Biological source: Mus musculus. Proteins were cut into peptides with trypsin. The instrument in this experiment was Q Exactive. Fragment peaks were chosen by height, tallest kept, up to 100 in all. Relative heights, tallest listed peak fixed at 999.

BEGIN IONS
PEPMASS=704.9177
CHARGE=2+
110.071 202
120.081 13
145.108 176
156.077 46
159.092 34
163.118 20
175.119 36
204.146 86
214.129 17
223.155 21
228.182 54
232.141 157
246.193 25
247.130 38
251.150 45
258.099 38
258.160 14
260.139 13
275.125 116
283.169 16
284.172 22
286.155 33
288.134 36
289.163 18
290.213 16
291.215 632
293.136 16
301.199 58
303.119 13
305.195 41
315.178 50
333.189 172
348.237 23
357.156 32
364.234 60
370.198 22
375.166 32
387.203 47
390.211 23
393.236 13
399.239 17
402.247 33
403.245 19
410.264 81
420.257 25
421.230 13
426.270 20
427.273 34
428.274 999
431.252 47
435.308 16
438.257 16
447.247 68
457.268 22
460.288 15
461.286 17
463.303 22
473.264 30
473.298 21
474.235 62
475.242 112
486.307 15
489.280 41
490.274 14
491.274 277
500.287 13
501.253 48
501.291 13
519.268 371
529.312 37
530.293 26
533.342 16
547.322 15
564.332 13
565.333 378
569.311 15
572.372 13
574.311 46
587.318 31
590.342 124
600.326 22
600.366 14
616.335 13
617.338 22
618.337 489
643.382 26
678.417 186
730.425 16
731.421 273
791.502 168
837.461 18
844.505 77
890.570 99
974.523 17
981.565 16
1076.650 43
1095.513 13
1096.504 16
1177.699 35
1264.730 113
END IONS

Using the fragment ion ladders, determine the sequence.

The precursor appears at m/z 704.9177 with charge 2+; its neutral mass is 1407.821 Da.

Series: y; read from: C-terminus; start: water plus a proton (19.018):
y1 291.215: +272.197 = K(+144.10)
y2 428.274: +137.059 = H
y3 565.333: +137.059 = H
y4 678.417: +113.084 = L/I
y5 791.502: +113.085 = L/I
y6 890.570: +99.068 = V
y7 1076.650: +186.080 = W
y8 1177.699: +101.049 = T
Remaining mass between the last y ion and MH+: 231.13 = S with the terminal +144.10

b series, read from the N-terminus, starting from a proton (1.007):
b1 232.141: +231.134 = S with the terminal +144.10
b2 333.189: +101.048 = T
b3 519.268: +186.079 = W
b4 618.337: +99.069 = V
b5 731.421: +113.084 = L/I
b6 844.505: +113.084 = L/I
b7 981.565: +137.060 = H
The last b ion falls 409.25 short of MH+ minus water, which corresponds to a gap (could be H + K(+144.10), in either order)

(itraq4)-STWVILHHK(itraq4), calculated mass 1407.823 Da, is the peptide that was matched. Note that the steps do not separate L from I.

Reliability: 0.99
Fragment annotation: immonium H 110.071, whole tag 145.108, immonium W 159.092, a1+ 204.146, internal LH-CO 223.155, b1+ 232.141, internal HH-CO 247.130, internal LH 251.150, internal WV-CO 258.160, internal TW-CO 260.139, internal HH 275.125, internal WV 286.155, internal TW 288.134, y1+ 291.215, a2+ 305.195, b2-H2O+ 315.178, b2+ 333.189, internal ILH 364.234, internal TWV 387.203, internal WVI 399.239, y2-H2O+ 410.264, y2+ 428.274, internal VILH 463.303, a3+ 491.274, internal TWVI 500.287, b3-H2O+ 501.253, internal ILHH 501.291, b3+ 519.268, y3-H2O+ 547.322, y3+ 565.333, a4+ 590.342, b4-H2O+ 600.326, b4+ 618.337, y4+ 678.417, b5+ 731.421, y5+ 791.502, b6+ 844.505, y6+ 890.570, b7+ 981.565, y7+ 1076.650, y8+ 1177.699